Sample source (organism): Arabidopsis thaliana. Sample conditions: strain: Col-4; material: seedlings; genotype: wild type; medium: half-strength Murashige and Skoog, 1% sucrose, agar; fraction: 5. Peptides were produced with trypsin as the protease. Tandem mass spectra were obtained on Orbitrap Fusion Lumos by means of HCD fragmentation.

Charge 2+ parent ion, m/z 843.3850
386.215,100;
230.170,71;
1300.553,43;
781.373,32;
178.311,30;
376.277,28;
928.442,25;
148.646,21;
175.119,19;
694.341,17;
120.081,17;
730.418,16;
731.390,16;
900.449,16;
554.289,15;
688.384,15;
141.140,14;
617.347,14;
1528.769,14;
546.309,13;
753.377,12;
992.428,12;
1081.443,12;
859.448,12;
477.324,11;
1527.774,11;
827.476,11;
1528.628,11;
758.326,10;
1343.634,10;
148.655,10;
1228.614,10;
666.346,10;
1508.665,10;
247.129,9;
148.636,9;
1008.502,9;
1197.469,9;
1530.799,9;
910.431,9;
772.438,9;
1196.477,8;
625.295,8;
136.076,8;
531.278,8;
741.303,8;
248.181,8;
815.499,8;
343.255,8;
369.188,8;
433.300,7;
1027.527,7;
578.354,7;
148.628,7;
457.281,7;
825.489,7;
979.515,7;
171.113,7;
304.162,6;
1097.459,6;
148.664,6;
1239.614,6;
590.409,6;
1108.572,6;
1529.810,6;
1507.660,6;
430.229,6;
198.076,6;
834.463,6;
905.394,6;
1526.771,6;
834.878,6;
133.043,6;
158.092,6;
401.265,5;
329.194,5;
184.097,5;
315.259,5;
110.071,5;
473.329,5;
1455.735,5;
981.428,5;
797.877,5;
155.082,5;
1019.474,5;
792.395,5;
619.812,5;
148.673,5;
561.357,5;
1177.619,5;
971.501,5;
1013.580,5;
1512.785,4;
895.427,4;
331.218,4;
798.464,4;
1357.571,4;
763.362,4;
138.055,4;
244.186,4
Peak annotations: 175.12 is y1 +R | 329.19 is y3 +PG | 386.22 is y4 +G | 758.33 is y7 +PC(+57.02)D | 905.39 is y8 +F | 992.43 is y9 +S | 531.28 is b3 +(+229.16)-D(-18.01)FG | 694.34 is b4 +Y | 781.37 is b5 +S | 928.44 is b6 +F | 1300.55 is b9 +PC(+57.02)D | 1357.57 is b10 +G | 158.09 is y1-NH3 | 369.19 is y4-NH3 | 741.30 is y7-NH3 | 763.36 is b5-H2O | 910.43 is b6-H2O | 666.35 is a4 | 753.38 is a5 | 900.45 is a6 | 834.88 is p-NH3 2+ | 120.08 is imm(F) | 133.04 is imm(C(cam)) | 136.08 is imm(Y) | 230.17 is whole tag
Plausible peptides:
  (+229.16)-D(-18.01)FGYSFPC(+57.02)DGPGR, 0.85
Molecular formula: C73[13C]4H105N18[15N]O22S
Calculated monoisotopic mass: 1684.7507 Da
Mass error: +2.8 ppm
Share of listed intensity explained: 42%
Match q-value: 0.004
Measured neutral mass: 1684.755 Da
Residues whose order the peaks leave open: D1-G3, P7-D9, P11-G12